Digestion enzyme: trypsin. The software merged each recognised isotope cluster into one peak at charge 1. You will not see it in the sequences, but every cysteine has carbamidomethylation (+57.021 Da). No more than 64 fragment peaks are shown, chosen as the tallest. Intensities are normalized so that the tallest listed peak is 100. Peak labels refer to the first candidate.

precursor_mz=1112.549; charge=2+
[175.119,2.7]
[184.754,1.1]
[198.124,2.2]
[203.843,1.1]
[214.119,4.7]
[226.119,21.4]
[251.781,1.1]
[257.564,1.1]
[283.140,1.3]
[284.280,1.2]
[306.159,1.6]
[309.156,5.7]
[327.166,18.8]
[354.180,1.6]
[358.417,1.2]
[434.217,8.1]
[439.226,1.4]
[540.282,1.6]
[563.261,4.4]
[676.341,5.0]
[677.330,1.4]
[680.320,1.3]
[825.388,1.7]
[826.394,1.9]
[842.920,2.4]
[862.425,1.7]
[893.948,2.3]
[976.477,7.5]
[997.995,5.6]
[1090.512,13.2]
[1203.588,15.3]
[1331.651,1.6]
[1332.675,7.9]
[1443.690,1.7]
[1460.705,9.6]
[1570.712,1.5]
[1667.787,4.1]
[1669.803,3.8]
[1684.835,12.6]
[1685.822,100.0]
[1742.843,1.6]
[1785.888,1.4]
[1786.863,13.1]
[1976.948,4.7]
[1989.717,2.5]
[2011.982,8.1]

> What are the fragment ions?
175.12 y1; 306.16 y2; 434.22 y3; 563.26 y4; 676.34 y5; 862.43 y6; 976.48 y7; 1090.51 y8; 1203.59 y9; 1331.65 y10; 1684.84 y13; 842.92 y13^2+; 1785.89 y14; 214.12 b2; 439.23 b4; 540.28 b5; 1570.71 y12-NH3; 1667.79 y13-NH3; 309.16 internal PQT-H2O; 327.17 internal PQT; 354.18 internal PQQ

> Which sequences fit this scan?
VNPQTPQQQLNNWLEQMR (confident)

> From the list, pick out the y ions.
y1, y2, y3, y4, y5, y6, y7, y8, y9, y10, y13 and y14.

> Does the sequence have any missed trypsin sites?
Count: 0.

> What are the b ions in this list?
b2, b4 and b5.